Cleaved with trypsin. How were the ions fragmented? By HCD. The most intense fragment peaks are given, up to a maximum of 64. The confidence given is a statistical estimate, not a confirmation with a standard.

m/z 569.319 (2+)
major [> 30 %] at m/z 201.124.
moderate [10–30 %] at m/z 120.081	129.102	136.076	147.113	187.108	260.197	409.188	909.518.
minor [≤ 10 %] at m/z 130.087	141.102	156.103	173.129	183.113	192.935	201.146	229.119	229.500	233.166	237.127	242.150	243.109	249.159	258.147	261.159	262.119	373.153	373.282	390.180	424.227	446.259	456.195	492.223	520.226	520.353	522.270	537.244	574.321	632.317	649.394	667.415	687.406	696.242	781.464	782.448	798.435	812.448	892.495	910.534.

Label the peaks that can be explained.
{"immonium F": 120.081, "y1-H2O": 129.102, "y1-NH3": 130.087, "y1": 147.113, "a2": 201.124, "b2": 229.119, "internal-FI-CO": 233.166, "internal-IQ": 242.150, "internal-QN": 243.109, "y2": 260.197, "internal-FI": 261.159, "internal-NF": 262.119, "y3": 373.282, "internal-QNF": 390.180, "internal-NFF": 409.188, "y4": 520.353, "internal-NFFI": 522.270, "internal-QNFF": 537.244, "y5": 667.415, "y6": 781.464, "y7-NH3": 892.495, "y7": 909.518}

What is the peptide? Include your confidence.
DIQNFFIIK
Certainty: 99%
Not ruled out: n/a

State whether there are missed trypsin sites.
None were missed.